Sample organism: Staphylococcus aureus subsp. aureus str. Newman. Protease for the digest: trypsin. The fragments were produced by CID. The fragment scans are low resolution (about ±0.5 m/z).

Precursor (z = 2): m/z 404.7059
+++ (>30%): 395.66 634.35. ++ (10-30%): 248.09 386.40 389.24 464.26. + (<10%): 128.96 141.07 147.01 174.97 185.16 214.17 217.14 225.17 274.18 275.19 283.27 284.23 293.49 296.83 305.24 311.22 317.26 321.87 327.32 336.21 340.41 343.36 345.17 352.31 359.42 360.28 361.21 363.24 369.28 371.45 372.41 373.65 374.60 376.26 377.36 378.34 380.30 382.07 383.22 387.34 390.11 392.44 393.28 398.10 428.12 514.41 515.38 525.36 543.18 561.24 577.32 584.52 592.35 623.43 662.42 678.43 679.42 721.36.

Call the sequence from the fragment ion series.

A neutral mass of 807.397 Da follows from the precursor at m/z 404.7059 with charge 2+.

y-ion ladder, read starting at the C-terminus, from H2O plus a proton (19.018):
y2 248.09: +229.07 = a gap, perhaps D + N, or K/Q + T
y3 363.24: +115.15 = D
y4 464.26: +101.02 = T
y5 577.32: +113.06 = L/I
y6 634.35: +57.03 = G
From the final y ion to the full peptide (MH+): 174.05 = a gap consistent with S + S

b series | from N-terminus | start H+ (1.007):
b2 174.97: +173.96 = a gap consistent with S + S
b(n) 561.24: +386.27 = a stretch of undetermined residues
b(n) 662.42: +101.18 = T
From the last b ion to the whole peptide (MH+ - H2O): 127.97 = K/Q

Combined: (173.96 Da)GLTDT(K/Q). These steps give only the mass of each gap. Read L as L or I.

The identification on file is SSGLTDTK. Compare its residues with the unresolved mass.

SS weighs 174.064, for the gap of 173.96.
Its calculated mass is 807.397 Da, and the precursor gives 807.397.

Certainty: 99%
Matched peaks:
174.97 b2
248.09 y2
361.21 y7++
363.24 y3
395.66 parent-H2O++
464.26 y4
543.18 b6-H2O
561.24 b6
577.32 y5
634.35 y6
662.42 b7